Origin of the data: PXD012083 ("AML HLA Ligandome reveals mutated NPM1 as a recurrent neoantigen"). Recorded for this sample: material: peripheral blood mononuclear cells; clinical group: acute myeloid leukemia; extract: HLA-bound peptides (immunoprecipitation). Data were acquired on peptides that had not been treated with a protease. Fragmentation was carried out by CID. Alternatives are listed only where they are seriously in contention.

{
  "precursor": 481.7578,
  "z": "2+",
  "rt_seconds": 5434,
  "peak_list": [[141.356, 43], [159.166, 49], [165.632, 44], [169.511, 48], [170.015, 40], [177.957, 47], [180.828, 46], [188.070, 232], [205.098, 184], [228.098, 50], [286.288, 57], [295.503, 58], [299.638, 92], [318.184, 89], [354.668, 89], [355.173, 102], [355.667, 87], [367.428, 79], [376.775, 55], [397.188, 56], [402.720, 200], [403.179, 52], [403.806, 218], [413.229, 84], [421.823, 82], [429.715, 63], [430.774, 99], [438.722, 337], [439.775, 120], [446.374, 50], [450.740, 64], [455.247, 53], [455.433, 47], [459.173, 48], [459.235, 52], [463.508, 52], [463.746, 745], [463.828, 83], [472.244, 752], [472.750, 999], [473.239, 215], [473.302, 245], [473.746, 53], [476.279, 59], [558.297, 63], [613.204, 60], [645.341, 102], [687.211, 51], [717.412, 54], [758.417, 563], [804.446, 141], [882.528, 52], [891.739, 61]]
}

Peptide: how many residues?
It contains 9 residues.

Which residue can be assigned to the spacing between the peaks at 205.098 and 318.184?
A difference of 113.086 is observed; it matches leucine or isoleucine (L/I), residue mass 113.084.

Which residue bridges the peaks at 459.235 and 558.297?
The spacing comes out at 99.062. That corresponds to valine (V), residue mass 99.068.

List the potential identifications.
#1 GTSGRVSLW: 99%

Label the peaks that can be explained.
{"205.098": "y1", "228.098": "b3-18", "318.184": "y2", "402.720": "y7^2+", "459.235": "b5", "472.750": "precursor-18^2+", "473.239": "precursor-17^2+", "558.297": "b6", "645.341": "b7", "717.412": "y6", "758.417": "b8", "804.446": "y7"}

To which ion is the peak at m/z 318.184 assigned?
What appears at m/z 318.184 is y2, namely the last 2 residues (LW), charge 1+.

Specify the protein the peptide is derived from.
Intermembrane lipid transfer protein VPS13B (VPS13B, Q7Z7G8), residues 1317 to 1325.

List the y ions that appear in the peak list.
y1, y2, y6 and y7.

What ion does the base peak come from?
m/z 472.750 corresponds to precursor-18^2+, i.e. the whole peptide after loss of water.